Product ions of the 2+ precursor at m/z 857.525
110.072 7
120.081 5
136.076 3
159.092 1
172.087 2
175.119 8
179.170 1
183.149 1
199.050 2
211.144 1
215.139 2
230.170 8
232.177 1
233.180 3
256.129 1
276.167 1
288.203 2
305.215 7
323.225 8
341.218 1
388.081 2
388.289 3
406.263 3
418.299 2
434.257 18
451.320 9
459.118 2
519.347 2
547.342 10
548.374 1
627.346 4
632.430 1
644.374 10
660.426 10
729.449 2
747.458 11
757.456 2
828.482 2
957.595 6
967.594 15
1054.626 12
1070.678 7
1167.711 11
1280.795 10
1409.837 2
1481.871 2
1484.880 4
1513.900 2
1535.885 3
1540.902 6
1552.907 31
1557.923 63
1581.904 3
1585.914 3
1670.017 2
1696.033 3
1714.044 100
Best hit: [TMTpro]-EILSPILPGTITR
Confidence: very high
PTMs: a TMTpro tag on the N-terminus
Molecular formula: C72[13C]7H137N17[15N]2O22
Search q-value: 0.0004
Species: Python bivittatus
Residues the ladder does not order: P5-I6, P8-I11
Identified fragments: {"175.119": "y1", "276.167": "y2", "644.374": "y6", "757.456": "y7", "967.594": "y9", "1054.626": "y10", "1280.795": "y12", "434.257": "b1", "547.342": "b2", "660.426": "b3", "747.458": "b4", "957.595": "b6", "1070.678": "b7", "627.346": "y6-NH3", "729.449": "b4-H2O", "406.263": "a1", "519.347": "a2", "632.430": "a3", "1714.044": "parent", "256.129": "internal-PGT", "305.215": "whole tag"}

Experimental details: Material from Python bivittatus was analysed. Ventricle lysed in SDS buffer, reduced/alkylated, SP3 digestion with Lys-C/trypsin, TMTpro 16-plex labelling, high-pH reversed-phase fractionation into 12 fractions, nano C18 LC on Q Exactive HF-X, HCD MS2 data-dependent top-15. Sample details: material: heart ventricle tissue; mixed: pooled feeding timepoints (TMT multiplex). Digestion: trypsin. Mass spectrometer: Q Exactive HF-X. The peak lists were processed by MaxQuant, which moves fragments of known charge to their 1+ m/z.